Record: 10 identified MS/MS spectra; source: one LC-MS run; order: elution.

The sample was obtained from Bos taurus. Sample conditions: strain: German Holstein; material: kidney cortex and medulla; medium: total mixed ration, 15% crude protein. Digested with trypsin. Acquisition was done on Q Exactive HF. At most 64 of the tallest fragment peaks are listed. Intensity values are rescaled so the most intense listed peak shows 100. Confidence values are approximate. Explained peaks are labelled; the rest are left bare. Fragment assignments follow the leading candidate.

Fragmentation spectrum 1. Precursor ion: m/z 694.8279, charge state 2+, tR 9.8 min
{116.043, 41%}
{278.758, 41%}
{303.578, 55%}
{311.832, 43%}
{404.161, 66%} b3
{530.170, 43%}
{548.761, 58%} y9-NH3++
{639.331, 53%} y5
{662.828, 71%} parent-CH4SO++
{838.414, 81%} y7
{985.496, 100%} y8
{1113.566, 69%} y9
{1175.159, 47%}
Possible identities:
  M[Oxidation]QQFAQQHQAR (90%)

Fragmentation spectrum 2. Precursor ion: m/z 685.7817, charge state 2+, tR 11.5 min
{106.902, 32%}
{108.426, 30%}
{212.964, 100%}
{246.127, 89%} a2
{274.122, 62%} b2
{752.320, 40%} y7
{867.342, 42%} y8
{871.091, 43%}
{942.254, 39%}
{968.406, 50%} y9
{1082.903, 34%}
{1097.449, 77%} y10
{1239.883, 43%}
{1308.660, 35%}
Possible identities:
  VC[Propionamide]ETDGC[Propionamide]SSEAK (90%)

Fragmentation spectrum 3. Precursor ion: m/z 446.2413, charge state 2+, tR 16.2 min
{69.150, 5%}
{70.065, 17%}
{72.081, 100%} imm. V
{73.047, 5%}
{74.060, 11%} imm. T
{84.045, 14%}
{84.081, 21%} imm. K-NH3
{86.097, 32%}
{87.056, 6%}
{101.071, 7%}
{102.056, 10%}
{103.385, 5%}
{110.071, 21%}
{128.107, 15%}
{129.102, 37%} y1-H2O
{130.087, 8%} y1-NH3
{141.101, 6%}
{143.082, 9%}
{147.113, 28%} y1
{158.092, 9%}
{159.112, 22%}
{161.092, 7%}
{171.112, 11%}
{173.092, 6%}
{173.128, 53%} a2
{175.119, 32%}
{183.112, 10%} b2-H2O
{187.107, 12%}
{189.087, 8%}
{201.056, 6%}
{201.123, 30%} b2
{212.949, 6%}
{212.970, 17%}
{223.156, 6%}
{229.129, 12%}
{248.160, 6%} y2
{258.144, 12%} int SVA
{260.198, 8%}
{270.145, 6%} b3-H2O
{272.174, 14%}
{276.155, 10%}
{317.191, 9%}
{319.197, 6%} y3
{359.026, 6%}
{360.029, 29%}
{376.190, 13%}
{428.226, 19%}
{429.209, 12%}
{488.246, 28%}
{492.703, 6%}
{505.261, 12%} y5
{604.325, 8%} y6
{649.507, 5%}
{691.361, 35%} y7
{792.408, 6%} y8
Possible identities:
  VTSVADATK (99%)

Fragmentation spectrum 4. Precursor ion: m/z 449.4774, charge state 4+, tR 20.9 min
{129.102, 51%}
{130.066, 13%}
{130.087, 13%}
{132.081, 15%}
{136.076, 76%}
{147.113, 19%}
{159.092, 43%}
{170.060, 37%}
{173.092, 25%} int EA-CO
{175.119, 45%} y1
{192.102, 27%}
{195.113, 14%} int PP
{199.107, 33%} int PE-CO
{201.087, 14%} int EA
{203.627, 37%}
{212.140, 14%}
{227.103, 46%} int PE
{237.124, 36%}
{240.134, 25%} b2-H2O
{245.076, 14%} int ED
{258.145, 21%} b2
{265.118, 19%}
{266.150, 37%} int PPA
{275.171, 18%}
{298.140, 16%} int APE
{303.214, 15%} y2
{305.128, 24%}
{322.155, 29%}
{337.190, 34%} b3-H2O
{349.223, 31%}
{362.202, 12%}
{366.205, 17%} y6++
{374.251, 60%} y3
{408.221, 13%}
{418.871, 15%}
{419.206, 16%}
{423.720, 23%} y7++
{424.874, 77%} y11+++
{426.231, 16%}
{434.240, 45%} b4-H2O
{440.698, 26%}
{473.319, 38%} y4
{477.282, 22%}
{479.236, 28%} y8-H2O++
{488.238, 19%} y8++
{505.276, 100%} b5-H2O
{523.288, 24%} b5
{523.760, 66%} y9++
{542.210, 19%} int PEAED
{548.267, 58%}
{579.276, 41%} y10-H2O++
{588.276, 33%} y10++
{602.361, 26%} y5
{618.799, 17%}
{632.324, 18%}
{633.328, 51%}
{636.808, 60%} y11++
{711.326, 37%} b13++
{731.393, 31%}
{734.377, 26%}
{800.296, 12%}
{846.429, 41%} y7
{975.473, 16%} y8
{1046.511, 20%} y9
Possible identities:
  EKPPAPEAEDEEVAKR (99%)

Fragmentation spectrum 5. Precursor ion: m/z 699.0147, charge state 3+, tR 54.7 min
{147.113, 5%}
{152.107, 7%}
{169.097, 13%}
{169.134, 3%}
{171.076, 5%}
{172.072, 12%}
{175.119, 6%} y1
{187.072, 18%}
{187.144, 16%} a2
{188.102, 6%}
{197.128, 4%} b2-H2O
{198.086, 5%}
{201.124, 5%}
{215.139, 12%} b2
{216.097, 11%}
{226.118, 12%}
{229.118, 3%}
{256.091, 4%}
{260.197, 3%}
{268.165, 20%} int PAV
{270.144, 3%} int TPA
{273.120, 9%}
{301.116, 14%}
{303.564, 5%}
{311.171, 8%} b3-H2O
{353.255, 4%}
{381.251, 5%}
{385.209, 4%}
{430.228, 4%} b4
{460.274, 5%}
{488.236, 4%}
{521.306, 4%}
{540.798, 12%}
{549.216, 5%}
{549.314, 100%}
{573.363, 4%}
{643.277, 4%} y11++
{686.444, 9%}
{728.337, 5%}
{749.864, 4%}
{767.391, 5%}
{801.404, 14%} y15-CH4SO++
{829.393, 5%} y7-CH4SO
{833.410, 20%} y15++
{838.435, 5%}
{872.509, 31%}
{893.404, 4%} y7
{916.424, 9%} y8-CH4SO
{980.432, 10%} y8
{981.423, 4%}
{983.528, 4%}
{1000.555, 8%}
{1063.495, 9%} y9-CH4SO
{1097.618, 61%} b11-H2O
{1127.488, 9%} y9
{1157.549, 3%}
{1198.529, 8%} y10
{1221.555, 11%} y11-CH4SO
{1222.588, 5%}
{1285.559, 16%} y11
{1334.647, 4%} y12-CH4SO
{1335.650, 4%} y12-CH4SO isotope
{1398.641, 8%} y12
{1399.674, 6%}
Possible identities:
  LTNTPAVISAFSTM[Oxidation]M[Oxidation]SVHR (99%)

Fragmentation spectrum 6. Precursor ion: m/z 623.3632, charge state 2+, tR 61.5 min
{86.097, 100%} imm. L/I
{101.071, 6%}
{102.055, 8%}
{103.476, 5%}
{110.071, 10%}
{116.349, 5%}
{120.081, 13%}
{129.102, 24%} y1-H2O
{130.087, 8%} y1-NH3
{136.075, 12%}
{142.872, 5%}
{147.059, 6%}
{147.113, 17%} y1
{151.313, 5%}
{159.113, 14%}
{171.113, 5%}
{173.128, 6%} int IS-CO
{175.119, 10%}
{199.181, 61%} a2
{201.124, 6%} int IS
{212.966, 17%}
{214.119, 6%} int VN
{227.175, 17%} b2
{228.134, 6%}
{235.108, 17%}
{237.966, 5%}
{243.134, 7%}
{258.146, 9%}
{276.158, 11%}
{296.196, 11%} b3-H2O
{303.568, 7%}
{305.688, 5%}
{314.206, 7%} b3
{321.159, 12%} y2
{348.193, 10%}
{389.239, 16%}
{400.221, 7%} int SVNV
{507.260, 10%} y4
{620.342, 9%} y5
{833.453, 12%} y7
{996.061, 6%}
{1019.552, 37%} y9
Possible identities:
  LISVNVLSVC[Propionamide]K (99%)

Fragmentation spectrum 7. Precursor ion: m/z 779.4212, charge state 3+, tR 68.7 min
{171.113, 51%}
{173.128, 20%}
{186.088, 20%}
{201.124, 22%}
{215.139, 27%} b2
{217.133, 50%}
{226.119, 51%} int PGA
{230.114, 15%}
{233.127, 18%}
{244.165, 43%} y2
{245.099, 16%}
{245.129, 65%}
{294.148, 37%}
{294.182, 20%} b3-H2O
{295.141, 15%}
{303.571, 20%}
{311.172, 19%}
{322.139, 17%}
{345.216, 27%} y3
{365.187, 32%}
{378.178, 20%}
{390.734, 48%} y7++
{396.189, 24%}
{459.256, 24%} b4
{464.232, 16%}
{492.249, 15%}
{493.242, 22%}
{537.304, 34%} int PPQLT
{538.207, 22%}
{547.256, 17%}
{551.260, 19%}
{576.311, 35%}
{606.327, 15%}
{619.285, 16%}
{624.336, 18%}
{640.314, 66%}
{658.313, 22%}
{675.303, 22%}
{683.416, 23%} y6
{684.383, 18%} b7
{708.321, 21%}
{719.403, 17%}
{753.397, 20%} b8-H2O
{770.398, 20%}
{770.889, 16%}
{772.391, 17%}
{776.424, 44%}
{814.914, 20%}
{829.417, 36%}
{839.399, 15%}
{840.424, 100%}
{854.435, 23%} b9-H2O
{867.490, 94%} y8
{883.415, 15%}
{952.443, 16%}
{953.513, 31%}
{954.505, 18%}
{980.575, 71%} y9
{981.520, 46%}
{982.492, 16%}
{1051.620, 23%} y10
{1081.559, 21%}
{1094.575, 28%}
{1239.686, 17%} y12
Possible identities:
  LTPFPGASTPQSTALSPPQLTPK (99%)
Probable second peptide in the scan: AVTGYTDPYTGQQISLFQAM[Oxidation]K, 3+, precursor 779.05. Ions: 171.113: b2; 294.148: y2; 365.187: y3; 492.249: b5; 493.242: y4; 640.314: y5; 708.321: b7; 840.424: y7; 953.513: y8

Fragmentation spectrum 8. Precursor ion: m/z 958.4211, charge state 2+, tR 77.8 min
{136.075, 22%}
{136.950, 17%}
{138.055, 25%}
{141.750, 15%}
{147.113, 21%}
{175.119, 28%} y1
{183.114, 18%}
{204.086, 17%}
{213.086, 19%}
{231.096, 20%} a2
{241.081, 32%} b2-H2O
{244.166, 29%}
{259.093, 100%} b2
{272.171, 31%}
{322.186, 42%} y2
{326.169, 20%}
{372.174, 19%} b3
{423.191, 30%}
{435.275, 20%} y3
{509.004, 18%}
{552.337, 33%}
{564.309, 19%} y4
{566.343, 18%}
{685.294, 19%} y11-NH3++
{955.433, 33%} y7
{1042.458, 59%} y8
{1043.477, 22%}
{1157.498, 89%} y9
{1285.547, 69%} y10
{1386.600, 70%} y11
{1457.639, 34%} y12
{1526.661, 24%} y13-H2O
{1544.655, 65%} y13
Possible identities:
  EEISATQDSMMEEIFR (99%)

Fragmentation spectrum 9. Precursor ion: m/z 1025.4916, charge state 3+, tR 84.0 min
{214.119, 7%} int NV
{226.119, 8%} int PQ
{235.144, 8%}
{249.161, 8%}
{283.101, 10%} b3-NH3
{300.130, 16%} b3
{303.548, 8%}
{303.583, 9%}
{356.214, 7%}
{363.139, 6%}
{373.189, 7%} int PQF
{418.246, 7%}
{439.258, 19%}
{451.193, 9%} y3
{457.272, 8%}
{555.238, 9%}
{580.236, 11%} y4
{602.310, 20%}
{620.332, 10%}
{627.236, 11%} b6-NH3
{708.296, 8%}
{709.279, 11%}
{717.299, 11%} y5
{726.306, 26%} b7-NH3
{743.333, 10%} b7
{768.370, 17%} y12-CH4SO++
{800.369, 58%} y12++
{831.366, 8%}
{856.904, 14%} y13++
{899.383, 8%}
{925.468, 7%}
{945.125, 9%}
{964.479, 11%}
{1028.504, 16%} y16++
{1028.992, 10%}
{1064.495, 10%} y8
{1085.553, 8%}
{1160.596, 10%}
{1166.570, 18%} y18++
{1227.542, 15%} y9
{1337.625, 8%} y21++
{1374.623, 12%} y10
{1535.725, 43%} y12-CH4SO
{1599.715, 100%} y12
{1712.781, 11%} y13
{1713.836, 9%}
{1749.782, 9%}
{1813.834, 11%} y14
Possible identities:
  GNQTENVYIELTLPQFYSFLHEM[Oxidation]ER (99%)

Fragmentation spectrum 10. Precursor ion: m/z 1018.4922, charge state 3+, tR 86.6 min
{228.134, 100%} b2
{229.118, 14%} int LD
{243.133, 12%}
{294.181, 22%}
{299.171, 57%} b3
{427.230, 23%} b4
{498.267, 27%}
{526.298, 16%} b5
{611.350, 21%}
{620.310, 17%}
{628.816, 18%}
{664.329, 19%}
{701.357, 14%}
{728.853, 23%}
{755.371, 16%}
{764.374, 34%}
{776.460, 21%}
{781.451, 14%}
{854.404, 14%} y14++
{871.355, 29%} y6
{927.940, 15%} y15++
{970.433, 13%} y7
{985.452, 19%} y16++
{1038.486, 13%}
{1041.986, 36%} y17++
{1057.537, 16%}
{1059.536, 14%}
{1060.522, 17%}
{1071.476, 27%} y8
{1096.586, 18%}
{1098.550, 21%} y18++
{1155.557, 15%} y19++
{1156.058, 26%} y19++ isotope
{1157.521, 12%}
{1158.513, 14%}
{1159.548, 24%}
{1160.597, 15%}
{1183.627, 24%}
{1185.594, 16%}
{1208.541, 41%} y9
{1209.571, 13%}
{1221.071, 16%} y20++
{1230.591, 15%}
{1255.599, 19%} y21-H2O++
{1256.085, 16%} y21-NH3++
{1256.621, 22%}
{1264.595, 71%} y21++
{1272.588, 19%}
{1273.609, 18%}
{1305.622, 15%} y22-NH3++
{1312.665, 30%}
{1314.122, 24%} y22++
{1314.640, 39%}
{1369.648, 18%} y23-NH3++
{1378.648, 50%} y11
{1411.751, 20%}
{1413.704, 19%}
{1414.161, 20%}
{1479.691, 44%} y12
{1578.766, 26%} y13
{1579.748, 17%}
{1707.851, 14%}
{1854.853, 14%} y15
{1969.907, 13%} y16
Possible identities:
  NLAQVSMNLLDFEVTGLHTVYEETC[Propionamide]R (99%)